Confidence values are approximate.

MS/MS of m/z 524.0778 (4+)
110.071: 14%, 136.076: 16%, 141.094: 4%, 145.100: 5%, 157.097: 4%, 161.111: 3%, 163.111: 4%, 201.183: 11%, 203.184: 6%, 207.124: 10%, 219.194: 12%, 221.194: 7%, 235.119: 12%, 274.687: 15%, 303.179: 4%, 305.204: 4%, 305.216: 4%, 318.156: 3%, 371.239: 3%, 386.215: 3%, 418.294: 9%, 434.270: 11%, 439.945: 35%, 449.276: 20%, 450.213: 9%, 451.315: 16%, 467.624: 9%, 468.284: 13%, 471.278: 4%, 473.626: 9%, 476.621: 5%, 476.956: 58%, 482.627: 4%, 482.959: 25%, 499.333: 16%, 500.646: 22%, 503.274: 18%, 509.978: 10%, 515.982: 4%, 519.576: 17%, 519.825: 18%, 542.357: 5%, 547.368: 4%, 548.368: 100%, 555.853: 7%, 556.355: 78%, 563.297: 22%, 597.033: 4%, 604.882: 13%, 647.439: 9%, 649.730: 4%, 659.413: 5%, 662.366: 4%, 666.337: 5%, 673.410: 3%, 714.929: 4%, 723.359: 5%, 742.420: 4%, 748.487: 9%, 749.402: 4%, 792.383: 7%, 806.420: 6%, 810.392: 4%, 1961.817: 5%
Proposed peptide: [iTRAQ8plex]-LFK[iTRAQ8plex]NPHTVPK[iTRAQ8plex]
How sure: 99%
Elemental formula: C77[13C]21H161N24[15N]3O22; Monoisotopic mass: 2092.2925 Da; Bonds covered: 8 of 9; Neutral mass: 2092.282 Da
Peak identities: {"110.071": "imm(H)", "207.124": "internal PH-CO", "235.119": "internal PH", "274.687": "y2++", "305.216": "cleaved tag", "418.294": "b1+", "434.270": "y5-H2O++", "449.276": "b6+++", "450.213": "internal NPHT", "451.315": "y1+", "482.959": "b7+++", "499.333": "b3++", "515.982": "b8+++", "519.576": "prec-H2O++++", "519.825": "prec-NH3++++", "548.368": "y2+", "556.355": "b4++", "604.882": "b5++", "647.439": "y3+", "673.410": "b6++", "714.929": "b7-H2O++", "748.487": "y4+"}

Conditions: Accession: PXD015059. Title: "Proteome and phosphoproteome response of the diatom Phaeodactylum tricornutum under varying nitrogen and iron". Source organism: Phaeodactylum tricornutum. Experimental condition: material: cells; fraction: fraction 2. Instrument of acquisition: LTQ Orbitrap Velos.